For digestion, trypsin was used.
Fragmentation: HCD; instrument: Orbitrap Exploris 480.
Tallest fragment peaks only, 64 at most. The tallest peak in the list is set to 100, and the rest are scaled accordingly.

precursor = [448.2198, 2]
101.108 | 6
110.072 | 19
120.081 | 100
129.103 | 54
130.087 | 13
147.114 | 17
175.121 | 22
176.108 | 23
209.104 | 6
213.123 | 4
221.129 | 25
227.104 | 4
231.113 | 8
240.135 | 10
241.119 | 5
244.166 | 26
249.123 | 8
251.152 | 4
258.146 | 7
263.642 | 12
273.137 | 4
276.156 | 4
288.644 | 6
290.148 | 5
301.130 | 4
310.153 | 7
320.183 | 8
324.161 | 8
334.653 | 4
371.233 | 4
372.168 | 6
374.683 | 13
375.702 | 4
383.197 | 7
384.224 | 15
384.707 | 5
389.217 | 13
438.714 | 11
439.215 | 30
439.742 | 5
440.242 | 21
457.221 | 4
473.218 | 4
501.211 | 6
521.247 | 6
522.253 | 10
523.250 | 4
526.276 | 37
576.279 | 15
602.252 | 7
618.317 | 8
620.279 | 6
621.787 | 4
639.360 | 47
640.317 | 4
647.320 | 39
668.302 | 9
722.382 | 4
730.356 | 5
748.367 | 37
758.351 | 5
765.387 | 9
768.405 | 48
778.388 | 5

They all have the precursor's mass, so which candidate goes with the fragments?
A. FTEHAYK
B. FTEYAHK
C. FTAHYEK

Choose C, FTAHYEK.

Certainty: near certain
Ion assignments:
- imm(K), 101.108
- imm(H), 110.072
- imm(F), 120.081
- y1-H2O, 129.103
- y1-NH3, 130.087
- y1, 147.114
- internal AH, 209.104
- a2, 221.129
- b2-H2O, 231.113
- b2, 249.123
- y2-H2O, 258.146
- internal HY-CO, 273.137
- y2, 276.156
- y4 2+, 288.644
- internal HY, 301.130
- internal TAH, 310.153
- y5 2+, 324.161
- internal AHY, 372.168
- y6 2+, 374.683
- y3, 439.215
- b4, 457.221
- internal TAHY, 473.218
- internal AHYE, 501.211
- y4, 576.279
- b5, 620.279
- y5, 647.320
- y6-H2O, 730.356
- y6, 748.367
Probable co-eluting peptide: KEIHVDR (2+), giving y1 175.121, y2 290.148, b3 371.233, y3 389.217, y4 526.276, y5 639.360, b6 722.382, y6 768.405